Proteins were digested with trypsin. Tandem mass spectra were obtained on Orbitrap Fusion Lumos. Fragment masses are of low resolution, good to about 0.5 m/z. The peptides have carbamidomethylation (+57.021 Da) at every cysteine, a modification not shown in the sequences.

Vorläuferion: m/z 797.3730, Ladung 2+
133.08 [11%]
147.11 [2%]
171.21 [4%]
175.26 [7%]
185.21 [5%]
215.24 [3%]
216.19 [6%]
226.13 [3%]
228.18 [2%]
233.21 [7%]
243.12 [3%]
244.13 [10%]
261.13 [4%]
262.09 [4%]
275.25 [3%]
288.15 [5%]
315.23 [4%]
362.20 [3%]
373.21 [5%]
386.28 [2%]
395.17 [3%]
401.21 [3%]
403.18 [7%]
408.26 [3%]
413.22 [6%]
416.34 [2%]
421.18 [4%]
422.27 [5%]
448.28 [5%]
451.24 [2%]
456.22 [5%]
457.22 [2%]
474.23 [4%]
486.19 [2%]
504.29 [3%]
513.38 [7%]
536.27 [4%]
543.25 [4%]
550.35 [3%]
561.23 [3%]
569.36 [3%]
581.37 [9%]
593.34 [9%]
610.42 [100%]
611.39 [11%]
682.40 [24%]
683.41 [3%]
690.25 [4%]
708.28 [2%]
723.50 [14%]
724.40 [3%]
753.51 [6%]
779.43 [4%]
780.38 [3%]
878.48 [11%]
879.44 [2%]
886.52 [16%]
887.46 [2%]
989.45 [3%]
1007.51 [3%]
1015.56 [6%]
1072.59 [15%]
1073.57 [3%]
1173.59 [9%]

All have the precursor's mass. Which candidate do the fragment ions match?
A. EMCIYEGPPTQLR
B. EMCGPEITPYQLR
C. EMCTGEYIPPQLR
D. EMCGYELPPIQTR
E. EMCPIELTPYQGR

Select C (EMCTGEYIPPQLR). A count of matched b and y ions gives 6 for A, 7 for B, 14 for C, 5 for D and 4 for E.

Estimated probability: 0.99
Assignments: 175.26 (y1), 288.15 (y2), 416.34 (y3), 513.38 (y4), 610.42 (y5), 723.50 (y6), 362.20 (y6(2+)), 886.52 (y7), 1015.56 (y8), 1072.59 (y9), 1173.59 (y10), 261.13 (b2), 421.18 (b3), 708.28 (b6), 593.34 (y5-NH3), 243.12 (b2-H2O), 244.13 (b2-NH3), 403.18 (b3-H2O), 504.29 (b4-H2O), 561.23 (b5-H2O), 690.25 (b6-H2O), 233.21 (a2), 611.39 (y5+i), 724.40 (y6+i), 887.46 (y7+i), 1073.57 (y9+i)